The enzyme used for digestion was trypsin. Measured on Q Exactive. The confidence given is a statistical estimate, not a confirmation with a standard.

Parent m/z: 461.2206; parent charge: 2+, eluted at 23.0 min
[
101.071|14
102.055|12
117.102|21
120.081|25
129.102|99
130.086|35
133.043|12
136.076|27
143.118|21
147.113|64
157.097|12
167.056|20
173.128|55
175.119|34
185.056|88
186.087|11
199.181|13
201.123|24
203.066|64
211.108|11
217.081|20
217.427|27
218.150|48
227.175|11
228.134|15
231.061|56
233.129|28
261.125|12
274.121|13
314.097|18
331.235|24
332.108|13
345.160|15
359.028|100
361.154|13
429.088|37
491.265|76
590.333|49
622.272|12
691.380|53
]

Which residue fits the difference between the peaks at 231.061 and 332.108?
A difference of 101.047 is observed; it matches threonine (T), residue mass 101.048.

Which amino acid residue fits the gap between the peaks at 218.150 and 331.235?
Observed 113.085, residue mass 113.084, matched to leucine or isoleucine (L/I).

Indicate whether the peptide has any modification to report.
Yes. The peptide carries the following: carbamidomethylation on C5.

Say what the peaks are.
- 147.113: y1 +K
- 218.150: y2 +A
- 331.235: y3 +L
- 491.265: y4 +C(+57.02)
- 590.333: y5 +V
- 691.380: y6 +T
- 231.061: b2 +DD
- 332.108: b3 +T
- 129.102: y1-H2O
- 130.086: y1-NH3
- 201.123: y2-NH3
- 314.097: b3-H2O
- 203.066: a2
- 217.081: internal-DT
- 274.121: internal-C(+57.02)L
- 345.160: internal-C(+57.02)LA
- 361.154: internal-TVC(+57.02)
- 133.043: Imm-C(cam)

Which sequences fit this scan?
DDTVC(+57.02)LAK
Estimated probability: 99%

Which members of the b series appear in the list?
b2 and b3.

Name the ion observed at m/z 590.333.
For m/z 590.333, the assignment is y5: the last 5 residues (VCLAK), charge 1+.

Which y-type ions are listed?
y1, y2, y3, y4, y5 and y6.

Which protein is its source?
Serotransferrin (TF, P02787), residues 652 to 659.